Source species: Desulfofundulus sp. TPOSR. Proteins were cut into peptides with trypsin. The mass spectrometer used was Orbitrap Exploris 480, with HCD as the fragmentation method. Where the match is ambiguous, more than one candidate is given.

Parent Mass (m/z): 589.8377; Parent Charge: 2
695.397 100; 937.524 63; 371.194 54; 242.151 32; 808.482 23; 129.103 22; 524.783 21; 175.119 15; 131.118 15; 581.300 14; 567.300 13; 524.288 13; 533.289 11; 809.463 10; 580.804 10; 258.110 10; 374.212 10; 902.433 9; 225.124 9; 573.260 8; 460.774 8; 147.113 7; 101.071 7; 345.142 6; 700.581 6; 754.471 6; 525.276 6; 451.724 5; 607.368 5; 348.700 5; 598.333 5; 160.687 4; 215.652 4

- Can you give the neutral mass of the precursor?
  Result 1177.661 Da; calc: (m/z − 1.00728) × 2.

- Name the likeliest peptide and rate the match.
  IQELPSHARK - 0.99

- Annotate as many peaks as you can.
  m/z 101.071: immonium Q
m/z 129.103: y1-18
m/z 147.113: y1
m/z 225.124: b2-17
m/z 242.151: b2
m/z 258.110: int. QE
m/z 371.194: b3
m/z 524.288: y9-18^2
m/z 524.783: y9-17^2
m/z 695.397: y6
m/z 808.482: y7
m/z 937.524: y8

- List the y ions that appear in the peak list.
  y1, y6, y7 and y8.

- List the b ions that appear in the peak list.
  b2 and b3.

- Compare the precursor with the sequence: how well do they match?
  Taking 589.8357 as the calculated m/z, the error equals +3.5 ppm.